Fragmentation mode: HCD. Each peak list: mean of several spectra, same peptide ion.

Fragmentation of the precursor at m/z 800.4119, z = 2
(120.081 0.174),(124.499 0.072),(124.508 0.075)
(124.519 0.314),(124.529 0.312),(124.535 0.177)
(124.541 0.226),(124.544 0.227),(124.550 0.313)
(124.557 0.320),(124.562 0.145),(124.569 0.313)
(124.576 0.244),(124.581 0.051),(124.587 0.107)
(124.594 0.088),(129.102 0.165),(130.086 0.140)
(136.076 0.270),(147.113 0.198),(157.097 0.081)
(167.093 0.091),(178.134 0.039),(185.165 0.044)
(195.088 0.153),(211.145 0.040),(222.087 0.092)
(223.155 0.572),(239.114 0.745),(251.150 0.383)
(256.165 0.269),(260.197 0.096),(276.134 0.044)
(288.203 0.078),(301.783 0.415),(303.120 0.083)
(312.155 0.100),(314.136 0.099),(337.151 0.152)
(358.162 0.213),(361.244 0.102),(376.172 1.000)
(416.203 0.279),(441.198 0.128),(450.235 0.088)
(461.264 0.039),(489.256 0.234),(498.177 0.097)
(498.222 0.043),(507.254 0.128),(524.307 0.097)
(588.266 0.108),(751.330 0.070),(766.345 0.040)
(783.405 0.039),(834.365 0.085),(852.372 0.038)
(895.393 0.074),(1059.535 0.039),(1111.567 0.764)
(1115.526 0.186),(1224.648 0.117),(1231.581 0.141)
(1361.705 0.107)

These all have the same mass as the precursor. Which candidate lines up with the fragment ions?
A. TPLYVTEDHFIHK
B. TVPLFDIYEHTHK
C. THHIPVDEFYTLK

(C)
b and y ions with a match: 1 for A, 1 for B and 10 for C.

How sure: near certain
Assignments: 147.113 y(1) | 260.197 y(2) | 361.244 y(3) | 524.307 y(4) | 1111.567 y(9) | 1224.648 y(10) | 1361.705 y(11) | 239.114 b(2) | 376.172 b(3) | 489.256 b(4) | 129.102 y(1)-H2O | 130.086 y(1)-NH3 | 358.162 b(3)-H2O | 461.264 a(4) | 312.155 internal PVD | 441.198 internal PVDE | 588.266 internal PVDEF | 751.330 internal PVDEFY | 120.081 imm. F | 136.076 imm. Y